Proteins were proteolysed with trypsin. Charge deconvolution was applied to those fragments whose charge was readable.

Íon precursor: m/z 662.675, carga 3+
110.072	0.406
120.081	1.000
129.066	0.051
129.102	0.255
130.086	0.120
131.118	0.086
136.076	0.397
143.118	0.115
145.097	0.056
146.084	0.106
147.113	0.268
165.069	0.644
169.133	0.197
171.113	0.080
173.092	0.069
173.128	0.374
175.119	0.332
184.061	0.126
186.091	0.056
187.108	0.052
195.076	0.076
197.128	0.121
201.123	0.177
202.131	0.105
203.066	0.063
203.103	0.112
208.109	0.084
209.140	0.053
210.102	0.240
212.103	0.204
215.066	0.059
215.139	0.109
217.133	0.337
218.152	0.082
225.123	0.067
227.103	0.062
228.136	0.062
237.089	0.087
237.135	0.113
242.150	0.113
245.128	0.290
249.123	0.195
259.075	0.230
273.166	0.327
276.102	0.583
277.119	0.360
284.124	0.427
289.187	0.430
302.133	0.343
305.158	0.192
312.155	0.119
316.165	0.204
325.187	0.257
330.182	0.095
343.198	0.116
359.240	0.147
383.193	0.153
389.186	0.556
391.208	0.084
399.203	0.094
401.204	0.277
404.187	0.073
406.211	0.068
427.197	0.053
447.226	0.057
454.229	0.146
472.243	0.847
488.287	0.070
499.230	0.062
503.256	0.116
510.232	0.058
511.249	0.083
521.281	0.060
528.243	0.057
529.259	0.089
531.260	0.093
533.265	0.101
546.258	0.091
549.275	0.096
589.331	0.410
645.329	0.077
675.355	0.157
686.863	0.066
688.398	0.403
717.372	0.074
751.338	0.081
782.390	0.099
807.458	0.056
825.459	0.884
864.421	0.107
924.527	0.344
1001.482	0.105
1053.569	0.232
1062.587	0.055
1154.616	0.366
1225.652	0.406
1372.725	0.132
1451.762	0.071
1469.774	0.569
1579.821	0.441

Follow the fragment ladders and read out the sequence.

The precursor sits at m/z 662.675 with charge 3+, so the neutral mass is 1985.003 Da.

y fragments, read from the C-terminus, starting with one water and one proton (19.018):
y1 175.119: +156.101 = R
y3 359.240: +184.121 = a gap that could be A + L/I
y4 488.287: +129.047 = E
y5 589.331: +101.044 = T
y6 688.398: +99.067 = V
y7 825.459: +137.061 = H
y8 924.527: +99.068 = V
y9 1053.569: +129.042 = E
y10 1154.616: +101.047 = T
y11 1225.652: +71.036 = A
y12 1372.725: +147.073 = F
y13 1469.774: +97.049 = P
Remaining mass between the last y ion and MH+: 516.24 = a stretch of undetermined residues

From a start of one proton (1.007), the b ions read from the N-terminal end:
b2 276.102: +275.095 = a gap that could be M(+15.99) + Q
b3 389.186: +113.084 = L/I

Joining the ladders at b 389.186 and y 1469.774: 128.06 = Q

Partial sequence: <gap 275.095>LQPFATEVHVTE<gap 184.121>R. Each L may be isoleucine.

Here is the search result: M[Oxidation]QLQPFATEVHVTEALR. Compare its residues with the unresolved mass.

M[Oxidation]Q weighs 275.094, for the gap of 275.095.
AL weighs 184.121, for the gap of 184.121.
Whole peptide: calculated 1985.004 Da, measured 1985.003.

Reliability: very high, 99%
Explained peaks:
110.07,immonium H
120.08,immonium F
175.12,y1
212.10,b2-CH4SO
259.08,b2-NH3
276.10,b2
284.12,int ATE-H2O
302.13,int ATE
316.17,int PFA
325.19,b3-CH4SO
359.24,y3
389.19,b3
401.20,int ATEV
488.29,y4
499.23,b4-H2O
546.26,int PFATE
589.33,y5
645.33,int PFATEV
686.86,y12++
688.40,y6
825.46,y7
924.53,y8
1053.57,y9
1154.62,y10
1225.65,y11
1372.73,y12
1451.76,y13-H2O
1469.77,y13
1579.82,y14-H2O